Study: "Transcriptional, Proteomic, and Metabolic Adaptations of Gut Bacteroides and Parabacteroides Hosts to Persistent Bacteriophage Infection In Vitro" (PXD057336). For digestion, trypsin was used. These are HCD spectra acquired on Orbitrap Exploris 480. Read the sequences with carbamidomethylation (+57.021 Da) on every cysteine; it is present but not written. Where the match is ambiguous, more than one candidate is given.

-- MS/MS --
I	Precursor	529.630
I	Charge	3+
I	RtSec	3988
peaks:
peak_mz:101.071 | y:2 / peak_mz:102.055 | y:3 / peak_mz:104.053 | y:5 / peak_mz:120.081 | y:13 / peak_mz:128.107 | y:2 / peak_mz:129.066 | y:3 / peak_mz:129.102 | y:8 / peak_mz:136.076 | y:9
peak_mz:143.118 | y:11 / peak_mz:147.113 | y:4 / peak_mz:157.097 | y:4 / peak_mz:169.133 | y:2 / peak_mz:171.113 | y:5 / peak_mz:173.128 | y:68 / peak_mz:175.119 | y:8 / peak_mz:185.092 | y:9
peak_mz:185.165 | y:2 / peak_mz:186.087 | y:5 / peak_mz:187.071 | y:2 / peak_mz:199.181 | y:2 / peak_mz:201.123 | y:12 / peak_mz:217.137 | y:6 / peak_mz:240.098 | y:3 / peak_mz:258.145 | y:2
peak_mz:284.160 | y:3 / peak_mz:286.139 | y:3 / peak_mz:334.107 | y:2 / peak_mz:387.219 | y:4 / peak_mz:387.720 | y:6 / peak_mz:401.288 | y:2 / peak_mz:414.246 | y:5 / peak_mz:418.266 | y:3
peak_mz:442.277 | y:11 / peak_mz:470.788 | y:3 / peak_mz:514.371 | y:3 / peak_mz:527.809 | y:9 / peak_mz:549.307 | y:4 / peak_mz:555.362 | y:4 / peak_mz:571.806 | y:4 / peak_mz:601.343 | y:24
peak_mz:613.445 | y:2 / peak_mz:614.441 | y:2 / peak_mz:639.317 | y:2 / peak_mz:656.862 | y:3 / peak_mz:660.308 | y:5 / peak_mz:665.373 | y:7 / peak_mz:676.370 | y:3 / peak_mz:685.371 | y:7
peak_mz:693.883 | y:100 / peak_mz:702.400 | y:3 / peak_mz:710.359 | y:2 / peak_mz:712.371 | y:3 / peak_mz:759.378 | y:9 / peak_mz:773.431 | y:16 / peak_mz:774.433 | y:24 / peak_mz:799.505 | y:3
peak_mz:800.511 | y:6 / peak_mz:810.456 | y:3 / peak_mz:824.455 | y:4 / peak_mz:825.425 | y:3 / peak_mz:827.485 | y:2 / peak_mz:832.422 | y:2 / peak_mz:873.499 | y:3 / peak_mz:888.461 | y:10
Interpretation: SIGQFNLSGIAPARR [99%]
Mods: none; Chemical formula: C69H115N23O20; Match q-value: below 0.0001; Observed mass: 1585.868 Da
Identified fragments: 693.883: y13++ | 173.128: a2 | 601.343: y11++ | 120.081: imm(F) | 201.123: b2 | 527.809: y10++ | 175.119: y1 | 685.371: y13-NH3++ | 665.373: y12++ | 186.087: internal GQ | 414.246: y8++ | 470.788: y9++ | 656.862: y12-NH3++ | 810.456: y8-NH3 | 101.071: imm(Q) | 258.145: b3 | 827.485: y8
Apparently also in the isolation window: AVDAM(+15.99)IPIGR/2 at m/z 529.79, with 171.113: b2 | 286.139: b3 | 442.277: y4 | 555.362: y5 | 702.400: y6 | 773.431: y7 | 888.461: y8